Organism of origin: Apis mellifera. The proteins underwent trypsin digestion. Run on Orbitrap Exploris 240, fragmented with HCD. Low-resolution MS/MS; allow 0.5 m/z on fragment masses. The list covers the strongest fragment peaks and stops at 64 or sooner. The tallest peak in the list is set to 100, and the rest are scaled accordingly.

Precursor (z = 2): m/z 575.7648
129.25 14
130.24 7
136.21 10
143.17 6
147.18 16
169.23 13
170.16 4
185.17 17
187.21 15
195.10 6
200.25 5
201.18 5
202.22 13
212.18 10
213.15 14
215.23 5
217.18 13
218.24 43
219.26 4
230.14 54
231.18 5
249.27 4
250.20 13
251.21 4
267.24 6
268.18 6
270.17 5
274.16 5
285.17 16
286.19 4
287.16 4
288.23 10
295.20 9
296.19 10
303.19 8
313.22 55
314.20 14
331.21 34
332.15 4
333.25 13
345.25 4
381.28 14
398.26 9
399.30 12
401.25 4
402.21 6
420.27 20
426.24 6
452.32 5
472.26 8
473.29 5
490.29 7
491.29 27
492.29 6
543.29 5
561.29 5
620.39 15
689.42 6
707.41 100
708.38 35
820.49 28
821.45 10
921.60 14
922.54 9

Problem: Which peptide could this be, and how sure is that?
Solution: DNTISEASDAK [almost certain, 99%]

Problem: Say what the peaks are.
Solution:
y1 +K: 147.18
y2 +A: 218.24
y3 +D: 333.25
y4 +S: 420.27
y5 +A: 491.29
y6 +E: 620.39
y7 +S: 707.41
y8 +I: 820.49
y9 +T: 921.60
b2 +DN: 230.14
b3 +T: 331.21
y1-H2O: 129.25
y2-H2O: 200.25
y2-NH3: 201.18
y7-H2O: 689.42
b2-H2O: 212.18
b2-NH3: 213.15
b3-H2O: 313.22
b4-H2O: 426.24
a2: 202.22
a3: 303.19
y5+i: 492.29
y7+i: 708.38
y8+i: 821.45
y9+i: 922.54

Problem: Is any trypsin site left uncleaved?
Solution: None.

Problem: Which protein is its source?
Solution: ATP synthase subunit alpha (409114, A0A7M7R5I4), residues 523 to 533.

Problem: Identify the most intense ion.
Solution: Assignment for m/z 707.41: y7, i.e. the last 7 residues (SEASDAK), charge 1+.